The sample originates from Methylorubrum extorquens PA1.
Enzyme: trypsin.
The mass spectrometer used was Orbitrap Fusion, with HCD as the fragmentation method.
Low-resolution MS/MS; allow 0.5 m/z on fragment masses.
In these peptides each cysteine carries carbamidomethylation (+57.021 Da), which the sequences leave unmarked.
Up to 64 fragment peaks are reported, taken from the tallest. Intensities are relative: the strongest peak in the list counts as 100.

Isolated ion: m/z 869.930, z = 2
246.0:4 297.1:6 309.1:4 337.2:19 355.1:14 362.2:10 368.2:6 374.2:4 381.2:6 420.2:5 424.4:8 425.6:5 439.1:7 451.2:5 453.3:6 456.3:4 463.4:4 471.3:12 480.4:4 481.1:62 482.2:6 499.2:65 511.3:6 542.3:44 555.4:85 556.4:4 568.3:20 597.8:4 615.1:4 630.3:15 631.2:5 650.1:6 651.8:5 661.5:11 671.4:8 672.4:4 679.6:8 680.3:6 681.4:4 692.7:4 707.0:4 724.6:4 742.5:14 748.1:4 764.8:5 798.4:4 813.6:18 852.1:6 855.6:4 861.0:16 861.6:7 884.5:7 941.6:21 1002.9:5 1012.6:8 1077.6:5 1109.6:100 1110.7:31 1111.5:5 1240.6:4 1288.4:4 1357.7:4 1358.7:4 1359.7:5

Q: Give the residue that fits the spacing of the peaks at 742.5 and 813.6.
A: With a residue mass of 71.0, alanine (A) matches the gap of 71.1.

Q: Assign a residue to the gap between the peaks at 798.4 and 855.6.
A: Subtraction gives 57.2, which matches the residue mass of glycine (G) (57.0).

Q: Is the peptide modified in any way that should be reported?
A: Yes, modified as follows: cyclisation to pyroglutamate on the N-terminus.

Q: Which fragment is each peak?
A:
m/z 246.0: y2+
m/z 337.2: b4-H2O+
m/z 355.1: b4+
m/z 374.2: y3+
m/z 424.4: b5-H2O+
m/z 471.3: a6+ or y10++
m/z 481.1: b6-H2O+
m/z 499.2: b6+
m/z 542.3: y5+
m/z 555.4: y12++
m/z 630.3: b7+
m/z 631.2: b7+ isotope
m/z 671.4: y6+
m/z 672.4: y6+ isotope
m/z 742.5: y7+
m/z 798.4: b9+
m/z 813.6: y8+
m/z 855.6: b10+
m/z 861.0: prec-H2O++
m/z 884.5: y9+
m/z 941.6: y10+
m/z 1012.6: y11+
m/z 1109.6: y12+
m/z 1110.7: y12+ isotope
m/z 1240.6: y13+

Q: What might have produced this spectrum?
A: [Gln->pyro-Glu]-QVSGSGMPAGAAAEPAKRA, probability 99%

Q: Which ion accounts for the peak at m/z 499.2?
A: The ion b6+ gives the peak at m/z 499.2; it corresponds to the first 6 residues (QVSGSG), charge 1+.